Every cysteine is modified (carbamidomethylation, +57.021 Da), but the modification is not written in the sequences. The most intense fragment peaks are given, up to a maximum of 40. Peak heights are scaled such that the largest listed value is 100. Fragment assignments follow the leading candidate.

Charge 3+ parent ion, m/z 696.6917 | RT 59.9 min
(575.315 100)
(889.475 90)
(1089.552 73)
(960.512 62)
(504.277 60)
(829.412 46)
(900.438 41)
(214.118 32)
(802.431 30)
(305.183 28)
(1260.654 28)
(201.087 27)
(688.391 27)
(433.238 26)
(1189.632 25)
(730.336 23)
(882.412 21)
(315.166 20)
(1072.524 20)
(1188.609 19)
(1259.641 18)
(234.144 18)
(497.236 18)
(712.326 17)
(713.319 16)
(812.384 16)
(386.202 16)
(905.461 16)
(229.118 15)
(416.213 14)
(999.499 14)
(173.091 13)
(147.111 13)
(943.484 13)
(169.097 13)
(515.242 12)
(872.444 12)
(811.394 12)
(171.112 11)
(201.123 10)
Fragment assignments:
147.111 → y1
234.144 → y2
305.183 → y3
433.238 → y4
504.277 → y5
575.315 → y6
688.391 → y7
802.431 → y8
889.475 → y9
960.512 → y10
1089.552 → y11
1188.609 → y12
1259.641 → y13
214.118 → b3
515.242 → b6
730.336 → b8
829.412 → b9
900.438 → b10
999.499 → b11
416.213 → y4-NH3
872.444 → y9-NH3
943.484 → y10-NH3
1072.524 → y11-NH3
497.236 → b6-H2O
712.326 → b8-H2O
713.319 → b8-NH3
811.394 → b9-H2O
812.384 → b9-NH3
171.112 → int(VA)
173.091 → int(TA)
201.087 → int(AE)
201.123 → int(VE-CO)
229.118 → int(VE)
315.166 → int(TNV)
386.202 → int(ATNV)
1260.654 → y13 iso1
Top hit: AAAETATNVAVEASNLAAQASK - 0.99
Modifications: none
Chemical formula: C86H146N26O34
Theoretical neutral mass: 2087.0495 Da
Intensity explained: 93%
Cleavages seen: 16 of 21
Species: Sordaria macrospora
Precursor neutral mass: 2087.053 Da
Termini: one end was not made by the enzyme
Order not fixed by the main ion series: E4-A6, T7-N8

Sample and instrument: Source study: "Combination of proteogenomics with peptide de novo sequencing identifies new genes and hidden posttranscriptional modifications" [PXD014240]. Derived from Sordaria macrospora. The sample: strain: R19027 (wild type); genotype: wild type; genome: PRJNA391581; material: mycelium; time: 7 days; medium: BMM liquid medium; method: trypsin digestion, pH 8. Cleaved with trypsin.